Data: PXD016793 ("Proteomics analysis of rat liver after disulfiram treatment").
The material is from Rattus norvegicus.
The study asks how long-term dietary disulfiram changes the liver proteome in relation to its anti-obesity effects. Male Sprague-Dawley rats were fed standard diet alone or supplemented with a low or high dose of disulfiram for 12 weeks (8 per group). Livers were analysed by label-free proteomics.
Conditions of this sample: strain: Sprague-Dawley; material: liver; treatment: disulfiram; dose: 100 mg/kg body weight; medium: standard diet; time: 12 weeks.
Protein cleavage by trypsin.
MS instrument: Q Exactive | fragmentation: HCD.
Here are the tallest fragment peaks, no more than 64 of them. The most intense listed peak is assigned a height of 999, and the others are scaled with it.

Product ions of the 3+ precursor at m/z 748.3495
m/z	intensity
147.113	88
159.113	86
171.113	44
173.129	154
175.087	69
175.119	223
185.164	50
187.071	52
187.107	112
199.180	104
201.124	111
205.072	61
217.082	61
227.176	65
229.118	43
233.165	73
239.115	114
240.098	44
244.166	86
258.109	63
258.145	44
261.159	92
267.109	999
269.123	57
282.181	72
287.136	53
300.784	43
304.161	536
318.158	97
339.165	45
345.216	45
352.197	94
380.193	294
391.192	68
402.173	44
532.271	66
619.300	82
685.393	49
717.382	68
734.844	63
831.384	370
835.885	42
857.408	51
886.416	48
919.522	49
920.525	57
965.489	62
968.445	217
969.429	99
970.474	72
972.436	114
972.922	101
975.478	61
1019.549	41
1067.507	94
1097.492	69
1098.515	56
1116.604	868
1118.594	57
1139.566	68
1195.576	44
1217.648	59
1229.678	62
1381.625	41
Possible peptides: {"VSLGDTW[+15.9949]SWQVHPDIDSER": 0.80, "VSLGDTWSW[+15.9949]QVHPDIDSER": 0.05}
Species: Rattus norvegicus
Matched peaks (top candidate):
175.119: y1+
304.161: y2+
391.192: y3+
619.300: y5+
831.384: y7+
968.445: y8+
1067.507: y9+
1195.576: y10+
1381.625: y11+
734.844: y12++
835.885: y13++
886.416: y14++
972.436: y16++
187.107: b2+
287.136: y2-NH3+
282.181: b3-H2O+
159.113: a2+
258.145: internal-SLG